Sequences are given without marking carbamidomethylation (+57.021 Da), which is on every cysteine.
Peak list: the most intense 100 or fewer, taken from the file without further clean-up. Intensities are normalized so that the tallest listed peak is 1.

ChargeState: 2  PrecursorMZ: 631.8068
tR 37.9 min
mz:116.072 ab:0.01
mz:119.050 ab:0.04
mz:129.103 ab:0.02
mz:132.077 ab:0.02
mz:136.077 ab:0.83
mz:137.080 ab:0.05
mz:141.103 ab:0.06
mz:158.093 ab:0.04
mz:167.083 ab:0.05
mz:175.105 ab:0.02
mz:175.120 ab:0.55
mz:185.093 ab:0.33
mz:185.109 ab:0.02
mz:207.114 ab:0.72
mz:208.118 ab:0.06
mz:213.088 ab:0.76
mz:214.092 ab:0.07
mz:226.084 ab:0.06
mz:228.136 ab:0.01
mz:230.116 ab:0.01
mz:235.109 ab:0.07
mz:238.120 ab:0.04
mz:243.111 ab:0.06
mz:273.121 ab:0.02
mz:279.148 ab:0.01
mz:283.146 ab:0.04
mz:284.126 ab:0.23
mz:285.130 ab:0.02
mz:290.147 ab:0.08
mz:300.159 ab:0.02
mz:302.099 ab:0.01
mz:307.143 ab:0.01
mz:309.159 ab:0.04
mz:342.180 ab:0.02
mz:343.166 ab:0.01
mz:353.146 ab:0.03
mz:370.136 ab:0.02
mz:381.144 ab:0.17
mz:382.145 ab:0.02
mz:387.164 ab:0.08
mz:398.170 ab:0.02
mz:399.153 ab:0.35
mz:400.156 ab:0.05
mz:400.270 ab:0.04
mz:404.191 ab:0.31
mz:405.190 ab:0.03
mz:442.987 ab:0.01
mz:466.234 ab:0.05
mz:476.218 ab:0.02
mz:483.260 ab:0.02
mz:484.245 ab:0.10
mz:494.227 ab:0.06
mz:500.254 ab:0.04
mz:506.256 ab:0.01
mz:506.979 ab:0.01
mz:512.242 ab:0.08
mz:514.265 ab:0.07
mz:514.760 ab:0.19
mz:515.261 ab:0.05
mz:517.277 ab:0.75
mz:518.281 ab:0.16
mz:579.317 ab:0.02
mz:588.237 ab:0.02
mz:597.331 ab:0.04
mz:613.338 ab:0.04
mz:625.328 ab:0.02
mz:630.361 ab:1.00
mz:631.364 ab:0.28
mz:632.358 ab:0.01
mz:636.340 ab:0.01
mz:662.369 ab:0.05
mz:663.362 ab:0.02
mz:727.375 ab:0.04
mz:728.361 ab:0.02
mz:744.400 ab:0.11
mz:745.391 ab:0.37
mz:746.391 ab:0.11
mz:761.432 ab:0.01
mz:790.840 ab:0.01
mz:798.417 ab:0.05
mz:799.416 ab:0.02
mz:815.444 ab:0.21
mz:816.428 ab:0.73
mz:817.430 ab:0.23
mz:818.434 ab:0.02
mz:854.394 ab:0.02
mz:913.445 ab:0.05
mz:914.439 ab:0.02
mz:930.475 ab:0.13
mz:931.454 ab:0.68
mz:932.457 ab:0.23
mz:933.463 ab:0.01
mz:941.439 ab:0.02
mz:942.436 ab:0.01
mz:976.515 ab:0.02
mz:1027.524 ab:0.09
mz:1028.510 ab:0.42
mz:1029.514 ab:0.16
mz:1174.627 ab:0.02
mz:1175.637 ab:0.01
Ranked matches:
* AYPDAN[+0.9840]LLNDR | 0.99
Mods: deamidation on N6; Intensity explained: 73%; From protein: G1/S-specific cyclin-D1 (CCND1, P24385); Protein positions: 16-26; Organism: Homo sapiens; Order not shown by the fragments: A1-Y2, N6-L7
What each peak is: 136.077 Imm-Y, 137.080 Imm-Y iso1, 158.093 y1-NH3, 175.120 y1, 185.093 int PD-CO, 207.114 a2, 208.118 a2 iso1, 213.088 int PD, 214.092 int PD iso1, 228.136 int LN, 235.109 b2, 273.121 y2-NH3, 284.126 int PDA, 285.130 int PDA iso1, 290.147 y2, 300.159 int AN[+0.9840]L, 302.099 int DAN[+0.9840], 343.166 int LND, 387.164 y3-NH3, 399.153 int PDAN[+0.9840], 400.156 int PDAN[+0.9840] iso1, 404.191 y3, 466.234 y8²⁺, 500.254 y4-NH3, 512.242 int PDAN[+0.9840]L, 514.760 y9²⁺, 515.261 y9²⁺ iso1, 517.277 y4, 518.281 y4 iso1, 613.338 y5-NH3, 727.375 y6-H2O, 728.361 y6-NH3, 745.391 y6, 746.391 y6 iso1, 798.417 y7-H2O, 799.416 y7-H2O iso1, 816.428 y7, 817.430 y7 iso1, 818.434 y7 iso2, 913.445 y8-H2O, 931.454 y8, 932.457 y8 iso1, 933.463 y8 iso2, 1028.510 y9, 1029.514 y9 iso1

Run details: The sample comes from Homo sapiens. Proteolytic enzyme: trypsin. For these spectra the fragmentation method was HCD.